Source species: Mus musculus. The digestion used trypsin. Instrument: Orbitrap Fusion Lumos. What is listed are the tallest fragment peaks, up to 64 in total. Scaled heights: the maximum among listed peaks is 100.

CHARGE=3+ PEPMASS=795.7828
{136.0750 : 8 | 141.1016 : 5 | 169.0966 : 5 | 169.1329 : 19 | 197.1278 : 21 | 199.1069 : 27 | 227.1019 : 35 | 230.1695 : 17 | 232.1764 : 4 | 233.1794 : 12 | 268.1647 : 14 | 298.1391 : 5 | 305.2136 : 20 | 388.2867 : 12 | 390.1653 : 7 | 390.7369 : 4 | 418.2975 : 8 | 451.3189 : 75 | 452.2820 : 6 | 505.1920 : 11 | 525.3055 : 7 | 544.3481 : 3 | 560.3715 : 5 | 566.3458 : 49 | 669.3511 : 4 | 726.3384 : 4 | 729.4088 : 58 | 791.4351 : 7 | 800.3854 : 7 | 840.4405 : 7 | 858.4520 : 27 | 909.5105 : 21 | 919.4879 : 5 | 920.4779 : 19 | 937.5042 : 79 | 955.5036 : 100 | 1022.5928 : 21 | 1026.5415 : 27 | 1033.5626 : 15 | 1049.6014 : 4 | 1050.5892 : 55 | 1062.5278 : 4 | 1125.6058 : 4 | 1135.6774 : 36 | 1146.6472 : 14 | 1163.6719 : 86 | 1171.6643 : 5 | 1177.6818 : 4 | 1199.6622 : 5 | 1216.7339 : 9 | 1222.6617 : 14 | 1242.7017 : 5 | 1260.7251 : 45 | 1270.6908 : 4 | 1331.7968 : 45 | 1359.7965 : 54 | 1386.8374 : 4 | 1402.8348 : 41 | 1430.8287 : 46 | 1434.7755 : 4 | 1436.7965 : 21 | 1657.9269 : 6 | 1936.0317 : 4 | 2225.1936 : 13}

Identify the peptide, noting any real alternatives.
(tmtpro)-FAREEIIPVAPEYDK(tmtpro)
Match probability: 99%

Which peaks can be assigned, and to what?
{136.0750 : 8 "immonium Y" | 141.1016 : 5 "internal AP-CO" | 169.0966 : 5 "internal AP" | 169.1329 : 19 "internal PV-CO" | 197.1278 : 21 "internal PV" | 199.1069 : 27 "internal PE-CO" | 227.1019 : 35 "internal PE" | 230.1695 : 17 "?" | 232.1764 : 4 "?" | 233.1794 : 12 "?" | 268.1647 : 14 "internal PVA" | 298.1391 : 5 "internal APE" | 305.2136 : 20 "cleaved tag" | 388.2867 : 12 "?" | 390.1653 : 7 "internal PEY" | 390.7369 : 4 "?" | 418.2975 : 8 "?" | 451.3189 : 75 "y1" | 452.2820 : 6 "b1" | 505.1920 : 11 "internal PEYD" | 525.3055 : 7 "?" | 544.3481 : 3 "?" | 560.3715 : 5 "?" | 566.3458 : 49 "y2" | 669.3511 : 4 "?" | 726.3384 : 4 "?" | 729.4088 : 58 "y3" | 791.4351 : 7 "b4-NH3" | 800.3854 : 7 "?" | 840.4405 : 7 "y4-H2O" | 858.4520 : 27 "y4" | 909.5105 : 21 "a5" | 919.4879 : 5 "b5-H2O" | 920.4779 : 19 "b5-NH3" | 937.5042 : 79 "b5" | 955.5036 : 100 "y5" | 1022.5928 : 21 "a6" | 1026.5415 : 27 "y6" | 1033.5626 : 15 "b6-NH3" | 1049.6014 : 4 "?" | 1050.5892 : 55 "b6" | 1062.5278 : 4 "?" | 1125.6058 : 4 "y7" | 1135.6774 : 36 "a7" | 1146.6472 : 14 "b7-NH3" | 1163.6719 : 86 "b7" | 1171.6643 : 5 "?" | 1177.6818 : 4 "?" | 1199.6622 : 5 "?" | 1216.7339 : 9 "?" | 1222.6617 : 14 "y8" | 1242.7017 : 5 "?" | 1260.7251 : 45 "b8" | 1270.6908 : 4 "?" | 1331.7968 : 45 "a9" | 1359.7965 : 54 "b9" | 1386.8374 : 4 "?" | 1402.8348 : 41 "a10" | 1430.8287 : 46 "b10" | 1434.7755 : 4 "?" | 1436.7965 : 21 "?" | 1657.9269 : 6 "?" | 1936.0317 : 4 "?" | 2225.1936 : 13 "?"}

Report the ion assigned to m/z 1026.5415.
m/z 1026.5415 = y6; the last 6 residues (APEYDK), charge 1+.